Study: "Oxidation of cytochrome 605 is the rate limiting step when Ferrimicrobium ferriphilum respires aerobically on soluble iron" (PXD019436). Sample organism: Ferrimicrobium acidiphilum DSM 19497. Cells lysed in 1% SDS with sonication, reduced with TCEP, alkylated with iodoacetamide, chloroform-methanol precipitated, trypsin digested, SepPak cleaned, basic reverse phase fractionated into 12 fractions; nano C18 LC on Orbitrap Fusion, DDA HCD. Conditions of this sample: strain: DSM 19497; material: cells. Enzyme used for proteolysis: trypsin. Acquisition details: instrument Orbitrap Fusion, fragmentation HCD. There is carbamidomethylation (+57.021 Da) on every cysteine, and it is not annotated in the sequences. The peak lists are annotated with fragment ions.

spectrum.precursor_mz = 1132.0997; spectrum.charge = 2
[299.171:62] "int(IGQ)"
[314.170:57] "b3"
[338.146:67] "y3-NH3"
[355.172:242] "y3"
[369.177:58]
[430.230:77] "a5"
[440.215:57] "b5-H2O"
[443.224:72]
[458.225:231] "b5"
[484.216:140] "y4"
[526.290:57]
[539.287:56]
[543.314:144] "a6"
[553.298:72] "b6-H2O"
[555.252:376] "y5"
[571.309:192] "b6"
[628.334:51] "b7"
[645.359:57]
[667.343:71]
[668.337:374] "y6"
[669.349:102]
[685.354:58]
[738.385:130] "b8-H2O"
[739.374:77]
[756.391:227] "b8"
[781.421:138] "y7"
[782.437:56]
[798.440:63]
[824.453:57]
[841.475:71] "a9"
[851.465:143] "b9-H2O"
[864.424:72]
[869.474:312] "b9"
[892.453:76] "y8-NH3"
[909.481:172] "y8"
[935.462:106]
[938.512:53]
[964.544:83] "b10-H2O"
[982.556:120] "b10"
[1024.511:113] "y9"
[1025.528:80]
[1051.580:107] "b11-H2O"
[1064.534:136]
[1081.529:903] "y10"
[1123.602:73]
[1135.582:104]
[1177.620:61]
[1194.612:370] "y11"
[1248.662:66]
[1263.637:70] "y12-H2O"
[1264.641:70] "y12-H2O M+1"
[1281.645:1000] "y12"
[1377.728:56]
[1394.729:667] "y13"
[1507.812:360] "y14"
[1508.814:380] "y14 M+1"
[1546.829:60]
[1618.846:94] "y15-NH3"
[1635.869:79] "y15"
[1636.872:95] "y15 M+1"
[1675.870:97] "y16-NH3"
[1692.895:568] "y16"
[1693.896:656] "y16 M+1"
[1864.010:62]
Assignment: LAESGIGQLLSLGDQILAEHAQ, probability 99%
Modified residues: none | Molecular formula: C98H163N27O34 | Calculated mass: 2262.1856 Da | Matched intensity: 84% | Source protein: Ribonuclease PH (rph, A0A0D8FXU6) | Location: 222-243 | Organism: Ferrimicrobium acidiphilum | Order not fixed by the main ion series: L1-E3, S4-G5, H20-Q22